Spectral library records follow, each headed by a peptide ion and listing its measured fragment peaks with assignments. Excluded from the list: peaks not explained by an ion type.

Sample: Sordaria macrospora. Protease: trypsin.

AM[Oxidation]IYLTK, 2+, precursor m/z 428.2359
74.060 23 T immonium
84.081 58 K-NH3 immonium
86.097 97 L/I immonium
129.102 100 y1-H2O
130.086 39 y1-NH3
136.076 28 Y immonium
147.113 62 y1
155.081 53 b2-CH4SO
219.079 70 b2
230.150 17 y2-H2O
248.160 85 y2
268.166 5 b3-CH4SO
332.163 15 b3
360.718 41 y6-CH4SO++
361.244 49 y3
390.237 11 int(IYL)
392.715 4 y6++
396.236 85 parent-CH4SO++
424.191 4 int(M[Oxidation]IY)
524.307 54 y4
544.311 6 b5-CH4SO
619.383 5 y5-H2O
637.392 77 y5
645.355 7 b6-CH4SO
Estimated confidence: 99%

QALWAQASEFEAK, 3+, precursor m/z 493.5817
120.081 34 F immonium
129.102 23 y1-H2O
130.086 14 y1-NH3
147.113 22 y1
159.091 46 W immonium
182.092 16 b2-H2O
183.076 12 b2-NH3
189.087 29 int(SE-CO)
200.103 33 b2
201.124 22 y2-NH3
217.082 36 int(SE)
218.150 55 y2
259.108 51 int(EF-H2O)
277.117 22 int(EF)
295.176 14 b3-H2O
313.187 42 b3
329.182 23 y3-H2O
347.193 17 y3
348.155 14 int(FEA)
371.208 13 int(ALW)
386.181 12 int(WAQ)
457.220 11 int(WAQA)
481.255 13 b4-H2O
482.241 21 b4-NH3
499.265 19 b4
552.293 16 b5-H2O
553.276 15 b5-NH3
570.303 39 b5
605.294 13 y5-H2O
623.302 37 y5
680.356 12 b6-H2O
710.336 100 y6
781.371 94 y7
892.401 29 y8-NH3
Estimated confidence: 99%

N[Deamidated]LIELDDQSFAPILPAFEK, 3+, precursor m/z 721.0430
169.097 4 int(AP)
183.150 16 int(PI-CO)
201.123 31 a2
211.143 17 int(PI)
229.118 27 b2
243.135 3 int(IE)
244.094 5 int(DQ)
316.167 3 int(FAP)
324.228 3 int(PIL)
342.203 6 b3
423.223 2 y3
445.211 9 int(PAFE)
453.240 3 b4-H2O
471.247 8 b4
584.336 5 b5
591.313 77 y5
704.392 28 y6
817.481 6 y7
914.536 100 y8
985.566 14 y9
1011.448 5 b9-H2O
Estimated confidence: 98%

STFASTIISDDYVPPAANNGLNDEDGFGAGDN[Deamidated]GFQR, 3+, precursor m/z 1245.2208
303.176 1 y2
318.142 1 b3-H2O
389.182 2 b4-H2O
407.190 5 b4
507.267 38 y4
577.266 2 b6-H2O
605.273 1 y5-NH3
622.294 22 y5
690.349 8 b7-H2O
708.364 2 b7
794.339 8 y7
803.423 1 b8-H2O
821.445 1 b8
865.376 3 y8
922.404 10 y9
1069.469 1 y10
1126.490 23 y11
1167.515 18 y23++
1208.519 13 y24-NH3++
1241.512 5 y12
1370.546 7 y13
1400.640 1 b13
1413.590 1 y27++
1485.568 4 y14
1769.724 1 y17
2139.854 1 y21
2333.993 100 y23
Estimated confidence: 98%